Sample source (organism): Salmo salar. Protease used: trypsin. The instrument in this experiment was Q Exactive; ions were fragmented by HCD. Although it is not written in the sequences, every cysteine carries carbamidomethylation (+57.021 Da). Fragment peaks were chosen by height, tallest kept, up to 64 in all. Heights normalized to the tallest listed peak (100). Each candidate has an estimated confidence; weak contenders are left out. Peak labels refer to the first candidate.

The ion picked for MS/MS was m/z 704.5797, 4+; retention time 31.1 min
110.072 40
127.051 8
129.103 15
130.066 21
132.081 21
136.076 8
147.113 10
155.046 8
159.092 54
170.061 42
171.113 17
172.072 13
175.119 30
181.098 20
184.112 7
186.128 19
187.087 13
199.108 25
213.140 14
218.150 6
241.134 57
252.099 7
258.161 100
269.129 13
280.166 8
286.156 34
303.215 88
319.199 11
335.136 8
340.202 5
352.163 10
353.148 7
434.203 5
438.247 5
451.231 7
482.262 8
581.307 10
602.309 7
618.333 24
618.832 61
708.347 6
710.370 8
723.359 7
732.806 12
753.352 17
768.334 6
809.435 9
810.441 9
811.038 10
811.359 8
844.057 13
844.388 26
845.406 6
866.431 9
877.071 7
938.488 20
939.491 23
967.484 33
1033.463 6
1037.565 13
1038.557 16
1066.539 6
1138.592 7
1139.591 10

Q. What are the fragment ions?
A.
mz,ion
175.119,y1
303.215,y2
581.307,y4
753.352,y6
866.431,y7
967.484,y8
1066.539,y9
602.309,y10++
708.347,y12++
811.038,y21+++
844.057,y22+++
877.071,y23+++
286.156,b2
258.161,a2
171.113,IG internal
181.098,TP-H2O internal
199.108,TP internal
352.163,DHV internal
110.072,imm(H)
136.076,imm(Y)
159.092,imm(W)
844.388,y22+++ isotope

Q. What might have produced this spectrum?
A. WVVSAAHCMQETPDHVTIGDYDKR (confidence 99%)
Probable co-eluting peptide: GNPTVEVDLYTAK, charge 2, m/z 703.86; its peaks: y1 147.113, b2 172.072, y2 218.150, y3 319.199, y4 482.262, y6 710.370, y7 809.435, y8 938.488, y10 1138.592